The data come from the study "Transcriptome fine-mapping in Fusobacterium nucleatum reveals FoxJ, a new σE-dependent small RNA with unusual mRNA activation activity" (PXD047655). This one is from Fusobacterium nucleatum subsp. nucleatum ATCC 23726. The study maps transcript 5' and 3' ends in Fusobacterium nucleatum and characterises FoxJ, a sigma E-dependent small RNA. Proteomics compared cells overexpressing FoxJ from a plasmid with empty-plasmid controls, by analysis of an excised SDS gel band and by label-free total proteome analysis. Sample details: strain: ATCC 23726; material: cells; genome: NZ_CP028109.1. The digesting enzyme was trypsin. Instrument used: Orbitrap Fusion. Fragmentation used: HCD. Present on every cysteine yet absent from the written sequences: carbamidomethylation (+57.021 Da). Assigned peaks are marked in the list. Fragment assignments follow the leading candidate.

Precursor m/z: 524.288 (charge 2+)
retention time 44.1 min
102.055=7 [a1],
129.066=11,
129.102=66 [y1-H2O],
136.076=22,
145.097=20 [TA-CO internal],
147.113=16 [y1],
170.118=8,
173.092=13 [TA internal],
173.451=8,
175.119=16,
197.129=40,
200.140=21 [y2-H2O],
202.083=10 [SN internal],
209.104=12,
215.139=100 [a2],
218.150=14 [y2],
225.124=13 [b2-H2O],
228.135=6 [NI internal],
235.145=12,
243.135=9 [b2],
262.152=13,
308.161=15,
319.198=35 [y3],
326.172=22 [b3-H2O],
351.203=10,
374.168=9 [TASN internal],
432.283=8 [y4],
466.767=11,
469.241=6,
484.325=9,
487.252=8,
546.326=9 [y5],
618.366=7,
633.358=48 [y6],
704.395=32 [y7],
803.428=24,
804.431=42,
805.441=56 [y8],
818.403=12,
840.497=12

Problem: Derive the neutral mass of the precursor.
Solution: Evaluating 2 × (m/z − 1.00728) gives 1046.561 Da.

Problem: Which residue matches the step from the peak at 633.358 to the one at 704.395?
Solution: They sit 71.037 apart, and that matches alanine (A) (residue mass 71.037).

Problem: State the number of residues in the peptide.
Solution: It contains 10 residues.

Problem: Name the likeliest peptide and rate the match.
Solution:
1. EITASNITAK [0.99]

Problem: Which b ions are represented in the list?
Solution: b2.

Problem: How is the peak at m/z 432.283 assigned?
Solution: Peak m/z 432.283 -> y4: the last 4 residues (ITAK), charge 1+.